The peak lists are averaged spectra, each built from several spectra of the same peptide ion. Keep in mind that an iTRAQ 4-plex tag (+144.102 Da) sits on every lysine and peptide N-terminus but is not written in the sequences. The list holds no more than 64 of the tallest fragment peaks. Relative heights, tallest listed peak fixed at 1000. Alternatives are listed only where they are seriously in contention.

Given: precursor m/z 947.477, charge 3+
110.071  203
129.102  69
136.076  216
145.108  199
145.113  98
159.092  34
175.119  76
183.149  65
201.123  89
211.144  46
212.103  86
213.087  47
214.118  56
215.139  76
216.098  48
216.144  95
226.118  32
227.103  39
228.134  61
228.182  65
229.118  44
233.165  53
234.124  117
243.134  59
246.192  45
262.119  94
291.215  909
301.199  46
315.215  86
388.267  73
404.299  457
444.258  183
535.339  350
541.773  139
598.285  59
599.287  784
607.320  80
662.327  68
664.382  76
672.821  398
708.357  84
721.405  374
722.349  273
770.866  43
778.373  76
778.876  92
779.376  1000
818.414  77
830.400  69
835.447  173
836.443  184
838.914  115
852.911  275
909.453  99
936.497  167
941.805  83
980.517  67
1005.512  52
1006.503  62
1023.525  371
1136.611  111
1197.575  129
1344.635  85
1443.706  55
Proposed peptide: AVEYFRGDDFVNFLSTNGEMLK, probability 0.99
Formula: C123[13C]6H194N30[15N]2O38S | Monoisotopic mass: 2839.4095 Da | Order not fixed by the main ion series: F5-D8
Peak identities:
110.071  203 unknown
129.102  69 unknown
136.076  216 imm. Y
145.108  199 tag ion
145.113  98 unknown
159.092  34 unknown
175.119  76 unknown
183.149  65 unknown
201.123  89 int LS
211.144  46 unknown
212.103  86 unknown
213.087  47 unknown
214.118  56 int VN
215.139  76 unknown
216.098  48 int TN
216.144  95 b1
226.118  32 unknown
227.103  39 unknown
228.134  61 unknown
228.182  65 unknown
229.118  44 int VE
233.165  53 unknown
234.124  117 int NF-CO
243.134  59 unknown
246.192  45 unknown
262.119  94 int NF
291.215  909 y1
301.199  46 unknown
315.215  86 b2
388.267  73 unknown
404.299  457 y2
444.258  183 b3
535.339  350 y3
541.773  139 b8++
598.285  59 unknown
599.287  784 b9++
607.320  80 b4
662.327  68 unknown
664.382  76 y4
672.821  398 b10++
708.357  84 unknown
721.405  374 y5
722.349  273 b11++
770.866  43 b12-NH3++
778.373  76 unknown
778.876  92 unknown
779.376  1000 b12++
818.414  77 y6-NH3
830.400  69 unknown
835.447  173 y6
836.443  184 y6 isotope
838.914  115 unknown
852.911  275 b13++
909.453  99 b14++
936.497  167 y7
941.805  83 prec-NH3+++
980.517  67 unknown
1005.512  52 y8-H2O
1006.503  62 y8-NH3
1023.525  371 y8
1136.611  111 y9
1197.575  129 b9
1344.635  85 b10
1443.706  55 b11

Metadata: Organism of origin: Plasmodium falciparum. The experiment used HCD for fragmentation.